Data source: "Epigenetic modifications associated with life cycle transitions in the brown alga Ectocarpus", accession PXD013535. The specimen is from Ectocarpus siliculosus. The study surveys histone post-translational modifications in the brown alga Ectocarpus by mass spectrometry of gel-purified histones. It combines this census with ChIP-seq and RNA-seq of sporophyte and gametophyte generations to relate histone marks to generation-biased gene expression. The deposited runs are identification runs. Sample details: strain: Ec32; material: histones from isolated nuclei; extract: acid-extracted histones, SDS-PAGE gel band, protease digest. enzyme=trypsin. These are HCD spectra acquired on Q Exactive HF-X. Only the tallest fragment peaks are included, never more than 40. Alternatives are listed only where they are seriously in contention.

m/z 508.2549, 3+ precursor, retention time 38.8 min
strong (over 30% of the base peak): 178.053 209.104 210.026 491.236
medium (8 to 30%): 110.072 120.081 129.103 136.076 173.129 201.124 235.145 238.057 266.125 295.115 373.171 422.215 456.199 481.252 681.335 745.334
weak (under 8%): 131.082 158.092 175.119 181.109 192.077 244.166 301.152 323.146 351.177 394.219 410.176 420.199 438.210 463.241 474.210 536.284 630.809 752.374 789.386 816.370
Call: YVNVNHIM[+15.9949]PTRY - 0.35 or AHGSGPTGRC[+57.0215]RNPR - 0.20
Measured neutral mass: 1521.743 Da
Interpreted peaks (best match):
536.284 y4
630.809 y10^2+
235.145 a2
110.072 H immonium
136.076 Y immonium